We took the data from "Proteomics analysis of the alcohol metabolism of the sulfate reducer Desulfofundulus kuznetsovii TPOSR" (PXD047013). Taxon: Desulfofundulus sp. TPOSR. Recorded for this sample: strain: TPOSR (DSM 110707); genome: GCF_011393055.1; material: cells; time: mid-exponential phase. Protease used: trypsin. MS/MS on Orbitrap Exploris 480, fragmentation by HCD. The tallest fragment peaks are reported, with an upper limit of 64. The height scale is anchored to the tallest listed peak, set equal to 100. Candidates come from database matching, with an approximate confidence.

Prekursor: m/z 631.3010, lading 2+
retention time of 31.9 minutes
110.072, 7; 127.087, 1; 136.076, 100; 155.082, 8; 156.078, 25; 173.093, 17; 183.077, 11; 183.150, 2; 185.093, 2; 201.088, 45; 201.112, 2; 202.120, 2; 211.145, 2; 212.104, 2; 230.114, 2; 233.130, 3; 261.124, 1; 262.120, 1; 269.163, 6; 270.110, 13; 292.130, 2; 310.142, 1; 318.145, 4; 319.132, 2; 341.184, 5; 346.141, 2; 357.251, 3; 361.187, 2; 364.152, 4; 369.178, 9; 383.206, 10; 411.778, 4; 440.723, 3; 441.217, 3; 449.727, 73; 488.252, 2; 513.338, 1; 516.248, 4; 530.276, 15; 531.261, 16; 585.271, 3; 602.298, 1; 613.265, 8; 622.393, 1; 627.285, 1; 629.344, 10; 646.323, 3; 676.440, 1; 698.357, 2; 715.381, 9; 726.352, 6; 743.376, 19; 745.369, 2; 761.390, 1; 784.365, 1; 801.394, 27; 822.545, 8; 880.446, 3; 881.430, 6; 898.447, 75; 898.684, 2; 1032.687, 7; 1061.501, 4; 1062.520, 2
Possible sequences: {"EAYPGDVFNLH": "99%"}
Modifications: none | Intensity explained: 80% | Cleavages seen: 8 of 10 | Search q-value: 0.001 | Termini: one end was not made by the enzyme | Order not fixed by the main ion series: E1-A2, G5-D6
Labelled peaks: 136.076 = Imm-Y | 898.447 = y8+ | 449.727 = y8++ | 201.088 = b2+ | 801.394 = y7+ | 156.078 = y1+ | 173.093 = a2+ | 531.261 = y9++ | 530.276 = y4+ | 270.110 = int(PGD) | 183.077 = b2-H2O+ | 629.344 = y5+ | 383.206 = y3+ | 369.178 = int(PGDV) | 155.082 = int(PG) | 110.072 = Imm-H | 269.163 = y2+ | 516.248 = int(PGDVF) | 318.145 = int(YPG) | 364.152 = b3+ | 440.723 = y8-H2O++ | 233.130 = int(YP-CO) | 441.217 = y8-NH3++ | 361.187 = int(VFN) | 346.141 = b3-H2O+ | 262.120 = int(FN) | 784.365 = y7-NH3+ | 127.087 = int(PG-CO) | 261.124 = int(YP)